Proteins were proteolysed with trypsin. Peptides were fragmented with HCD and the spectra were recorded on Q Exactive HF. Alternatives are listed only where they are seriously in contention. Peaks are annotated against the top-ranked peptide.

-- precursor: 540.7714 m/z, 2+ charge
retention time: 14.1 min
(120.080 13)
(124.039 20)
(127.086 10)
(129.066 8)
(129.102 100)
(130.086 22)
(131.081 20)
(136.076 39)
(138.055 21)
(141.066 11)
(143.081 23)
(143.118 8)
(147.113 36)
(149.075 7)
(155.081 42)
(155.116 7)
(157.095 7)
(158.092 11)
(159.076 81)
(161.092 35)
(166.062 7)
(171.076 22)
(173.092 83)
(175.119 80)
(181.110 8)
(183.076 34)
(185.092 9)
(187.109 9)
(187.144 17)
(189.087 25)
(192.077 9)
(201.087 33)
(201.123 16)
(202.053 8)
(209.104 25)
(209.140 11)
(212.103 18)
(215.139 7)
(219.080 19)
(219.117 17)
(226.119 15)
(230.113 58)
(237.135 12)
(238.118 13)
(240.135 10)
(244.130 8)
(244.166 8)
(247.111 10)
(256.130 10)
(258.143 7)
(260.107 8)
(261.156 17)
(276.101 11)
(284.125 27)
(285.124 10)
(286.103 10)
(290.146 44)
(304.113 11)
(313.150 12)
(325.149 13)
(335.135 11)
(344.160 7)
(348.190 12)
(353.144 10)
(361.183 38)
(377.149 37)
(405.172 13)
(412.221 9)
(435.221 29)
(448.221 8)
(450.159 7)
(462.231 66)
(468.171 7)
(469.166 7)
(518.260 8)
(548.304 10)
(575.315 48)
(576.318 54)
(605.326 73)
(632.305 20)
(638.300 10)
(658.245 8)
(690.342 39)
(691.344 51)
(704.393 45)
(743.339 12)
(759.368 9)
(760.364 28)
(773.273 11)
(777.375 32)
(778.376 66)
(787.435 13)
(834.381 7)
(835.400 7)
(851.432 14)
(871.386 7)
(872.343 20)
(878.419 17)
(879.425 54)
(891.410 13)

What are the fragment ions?
147.113 = y1 +K, 261.156 = y2 +N, 348.190 = y3 +S, 435.221 = y4 +S, 548.304 = y5 +L, 605.326 = y6 +G, 704.393 = y7 +V, 851.432 = y8 +M(ox), 159.076 = b2 +TG, 230.113 = b3 +A, 377.149 = b4 +M(ox), 129.102 = y1-H2O, 130.086 = y1-NH3, 244.130 = y2-NH3, 787.435 = y8-CH4SO, 141.066 = b2-H2O, 212.103 = b3-H2O, 313.150 = b4-CH4SO, 412.221 = b5-CH4SO, 131.081 = a2, 240.135 = int. GLS-H2O, 258.143 = int. GLS, 276.101 = int. GAM(ox)

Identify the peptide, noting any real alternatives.
TGAM(ox)VGLSSNK (0.99)
Probable second peptide in the scan: EATSDLTGER [z=2] - 175.119 = y1, 201.087 = b2, 361.183 = y3, 462.231 = y4, 575.315 = y5, 690.342 = y6, 777.375 = y7, 878.419 = y8